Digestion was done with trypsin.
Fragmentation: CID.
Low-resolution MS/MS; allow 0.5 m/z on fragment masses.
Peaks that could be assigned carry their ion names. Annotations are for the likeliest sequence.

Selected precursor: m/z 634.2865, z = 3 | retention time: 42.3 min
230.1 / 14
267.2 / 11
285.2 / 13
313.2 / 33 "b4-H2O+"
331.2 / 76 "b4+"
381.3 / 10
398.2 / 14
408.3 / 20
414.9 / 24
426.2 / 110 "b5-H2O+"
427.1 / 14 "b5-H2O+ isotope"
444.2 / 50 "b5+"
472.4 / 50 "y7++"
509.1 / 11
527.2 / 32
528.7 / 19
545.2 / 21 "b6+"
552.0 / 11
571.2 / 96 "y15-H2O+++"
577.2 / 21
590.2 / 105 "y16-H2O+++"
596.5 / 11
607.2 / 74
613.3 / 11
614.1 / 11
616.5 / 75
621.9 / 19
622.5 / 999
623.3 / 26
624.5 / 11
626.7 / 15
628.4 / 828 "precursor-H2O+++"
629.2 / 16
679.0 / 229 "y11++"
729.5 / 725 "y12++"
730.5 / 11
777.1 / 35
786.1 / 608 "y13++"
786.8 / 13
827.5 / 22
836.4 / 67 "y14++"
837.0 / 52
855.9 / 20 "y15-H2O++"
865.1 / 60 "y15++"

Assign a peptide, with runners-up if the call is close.
  DGGTLTSNVIDM[+15.9949]HSM[+15.9949]YK [very strong]

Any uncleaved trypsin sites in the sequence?
Zero.